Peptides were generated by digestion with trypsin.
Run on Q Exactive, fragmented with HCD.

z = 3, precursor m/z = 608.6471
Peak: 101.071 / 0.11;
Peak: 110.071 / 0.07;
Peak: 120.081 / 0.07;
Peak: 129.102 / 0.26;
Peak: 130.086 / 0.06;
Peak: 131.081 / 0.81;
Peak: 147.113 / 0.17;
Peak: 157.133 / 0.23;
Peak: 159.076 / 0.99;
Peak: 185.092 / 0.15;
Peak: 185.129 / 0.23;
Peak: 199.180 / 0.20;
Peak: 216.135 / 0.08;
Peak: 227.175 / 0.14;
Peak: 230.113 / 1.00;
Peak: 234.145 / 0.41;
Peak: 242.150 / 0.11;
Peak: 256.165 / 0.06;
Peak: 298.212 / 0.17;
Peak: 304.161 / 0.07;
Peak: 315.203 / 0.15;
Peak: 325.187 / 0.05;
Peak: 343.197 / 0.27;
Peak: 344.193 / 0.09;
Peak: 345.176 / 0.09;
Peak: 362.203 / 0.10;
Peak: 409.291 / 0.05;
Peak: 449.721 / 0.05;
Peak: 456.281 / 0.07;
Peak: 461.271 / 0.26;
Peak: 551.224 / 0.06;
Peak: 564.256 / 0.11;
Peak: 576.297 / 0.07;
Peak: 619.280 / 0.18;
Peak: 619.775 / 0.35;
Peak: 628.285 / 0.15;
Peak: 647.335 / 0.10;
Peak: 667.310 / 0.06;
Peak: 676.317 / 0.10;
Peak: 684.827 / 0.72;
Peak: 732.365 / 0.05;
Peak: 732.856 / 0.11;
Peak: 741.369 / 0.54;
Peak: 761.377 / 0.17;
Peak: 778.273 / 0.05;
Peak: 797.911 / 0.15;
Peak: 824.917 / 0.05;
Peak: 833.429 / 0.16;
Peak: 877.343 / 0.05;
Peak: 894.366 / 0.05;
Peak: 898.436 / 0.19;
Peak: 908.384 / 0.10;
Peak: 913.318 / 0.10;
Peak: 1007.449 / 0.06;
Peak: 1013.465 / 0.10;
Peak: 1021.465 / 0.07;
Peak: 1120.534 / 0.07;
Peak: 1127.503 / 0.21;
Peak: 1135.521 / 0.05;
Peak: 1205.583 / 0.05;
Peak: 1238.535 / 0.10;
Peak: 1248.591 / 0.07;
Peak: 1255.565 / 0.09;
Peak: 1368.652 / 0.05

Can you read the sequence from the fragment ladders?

The 3+ precursor at m/z 608.6471 corresponds to a neutral mass of 1822.919 Da.

y-ion series, C-terminus onward, starting at 19.018 (water plus a proton):
y1 147.113: +128.095 = K
y2 234.145: +87.032 = S
y3 362.203: +128.058 = Q
y4 461.271: +99.068 = V
y5 576.297: +115.026 = D
y6 647.335: +71.038 = A
y7 761.377: +114.042 = N
y8 898.436: +137.059 = H
y9 1013.465: +115.029 = D
y10 1127.503: +114.038 = N
y11 1255.565: +128.062 = Q
y12 1368.652: +113.087 = L/I
From the last y ion to the intact peptide (MH+): 455.27 = a gap, left open

We read the b series from the N-terminus, starting from a proton (1.007):
b2 159.076: +158.069 = a gap, perhaps A + S, or G + T
b3 230.113: +71.037 = A
b4 343.197: +113.084 = L/I
b5 456.281: +113.084 = L/I

Sequence with mass gaps: [gap 158.069]ALLLQNDHNADVQSK. L is written for L/I.

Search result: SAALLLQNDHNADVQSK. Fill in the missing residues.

Gap 158.069 -> SA (158.069)
Calculated mass 1822.917 Da; observed 1822.919 Da.

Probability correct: 99%
Annotation:
y1 147.11
y2 234.15
y3 362.20
y4 461.27
y5 576.30
y6 647.34
y7 761.38
y8 898.44
y8²⁺ 449.72
y9 1013.47
y10 1127.50
y10²⁺ 564.26
y11 1255.57
y11²⁺ 628.29
y12 1368.65
y12²⁺ 684.83
y13²⁺ 741.37
y14²⁺ 797.91
y15²⁺ 833.43
b2 159.08
b3 230.11
b4 343.20
b5 456.28
y1-H2O 129.10
y1-NH3 130.09
y2-H2O 216.14
y3-H2O 344.19
y3-NH3 345.18
y11-NH3 1238.54
y11-H2O²⁺ 619.28
y11-NH3²⁺ 619.78
y12-NH3²⁺ 676.32
y13-H2O²⁺ 732.37
y13-NH3²⁺ 732.86
y15-NH3²⁺ 824.92
b4-H2O 325.19
a2 131.08
a4 315.20
internal AL-CO 157.13
internal AL 185.13
internal LL-CO 199.18
internal LL 227.18
internal LQ 242.15
internal AAL 256.17
internal ALL 298.21
imm Q 101.07
imm H 110.07